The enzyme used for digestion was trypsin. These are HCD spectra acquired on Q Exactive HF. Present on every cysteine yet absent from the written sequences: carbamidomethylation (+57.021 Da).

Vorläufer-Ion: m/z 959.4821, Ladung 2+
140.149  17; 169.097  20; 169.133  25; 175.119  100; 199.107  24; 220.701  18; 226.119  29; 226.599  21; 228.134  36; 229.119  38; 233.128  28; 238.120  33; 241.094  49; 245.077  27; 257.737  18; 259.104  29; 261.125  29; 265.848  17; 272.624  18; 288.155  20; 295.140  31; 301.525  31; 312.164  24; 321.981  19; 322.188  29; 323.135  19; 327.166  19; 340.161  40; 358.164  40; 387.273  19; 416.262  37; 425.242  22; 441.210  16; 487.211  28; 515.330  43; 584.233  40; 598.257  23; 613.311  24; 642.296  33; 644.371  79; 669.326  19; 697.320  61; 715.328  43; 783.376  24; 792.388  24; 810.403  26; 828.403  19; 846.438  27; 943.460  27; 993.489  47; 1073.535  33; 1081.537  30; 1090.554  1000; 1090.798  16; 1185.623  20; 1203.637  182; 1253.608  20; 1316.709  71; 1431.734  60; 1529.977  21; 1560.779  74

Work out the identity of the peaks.
mz,ion
175.119,y1
387.273,y3
515.330,y4
644.371,y5
846.438,y7
993.489,y8
1090.554,y9
1203.637,y10
1316.709,y11
1431.734,y12
1560.779,y13
259.104,b4
487.211,b6
715.328,b8
828.403,b9
1073.535,y9-17
1185.623,y10-18
241.094,b4-18
340.161,b5-18
584.233,b7-18
697.320,b8-18
810.403,b9-18
229.119,internal VE
245.077,internal ED

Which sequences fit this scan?
GGGSVEDLLPFSDEQLVR
Certainty: 0.99

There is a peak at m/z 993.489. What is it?
m/z 993.489 is due to y8, that is, the last 8 residues (FSDEQLVR), charge 1+.